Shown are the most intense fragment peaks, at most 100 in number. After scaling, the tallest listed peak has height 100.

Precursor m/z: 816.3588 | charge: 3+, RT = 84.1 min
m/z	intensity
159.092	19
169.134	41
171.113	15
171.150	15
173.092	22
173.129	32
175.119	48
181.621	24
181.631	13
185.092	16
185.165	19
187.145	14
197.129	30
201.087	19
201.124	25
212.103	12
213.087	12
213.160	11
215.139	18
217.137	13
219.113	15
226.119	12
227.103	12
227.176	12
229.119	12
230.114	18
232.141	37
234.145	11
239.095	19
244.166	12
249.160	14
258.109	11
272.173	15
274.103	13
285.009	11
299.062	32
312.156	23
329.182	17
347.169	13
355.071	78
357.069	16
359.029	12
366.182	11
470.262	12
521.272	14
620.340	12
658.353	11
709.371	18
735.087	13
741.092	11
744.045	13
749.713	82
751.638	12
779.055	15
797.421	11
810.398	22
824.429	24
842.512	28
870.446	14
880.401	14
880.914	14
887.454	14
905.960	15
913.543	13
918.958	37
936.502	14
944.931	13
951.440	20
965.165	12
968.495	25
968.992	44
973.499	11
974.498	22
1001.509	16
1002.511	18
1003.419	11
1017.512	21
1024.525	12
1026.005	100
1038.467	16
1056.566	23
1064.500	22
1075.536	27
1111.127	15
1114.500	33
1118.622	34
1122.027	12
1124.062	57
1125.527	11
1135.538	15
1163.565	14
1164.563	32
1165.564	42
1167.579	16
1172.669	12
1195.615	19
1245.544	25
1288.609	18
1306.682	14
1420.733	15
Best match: AEGDWEDQEVLDYFSDKESGK
Probability correct: 90%
Chemical formula: C106H151N25O42; Monoisotopic mass: 2446.0448 Da; Mass error: +4.0 ppm; Intensity explained: 6%; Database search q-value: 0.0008; Precursor neutral mass: 2446.055 Da
Annotation: 173.092 -> a(2), 201.087 -> b(2), 159.092 -> W immonium, 230.114 -> a(3), 1288.609 -> y(11), 880.401 -> y(15)^2, 944.931 -> y(16)^2, 258.109 -> b(3)

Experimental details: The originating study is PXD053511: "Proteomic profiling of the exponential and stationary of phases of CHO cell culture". The sample is from Cricetulus griseus. Conditions of this sample: strain: CHO-K1GS (non-antibody producing); material: cell pellet; medium: CD FortiCHO with 4 mM L-glutamine; treatment: cycloheximide before harvest; dose: 100 µg/ml for 5 min; time: 96 h (exponential phase). The proteins were cleaved with trypsin. For these measurements the instrument was Orbitrap Eclipse and fragmentation was done by HCD.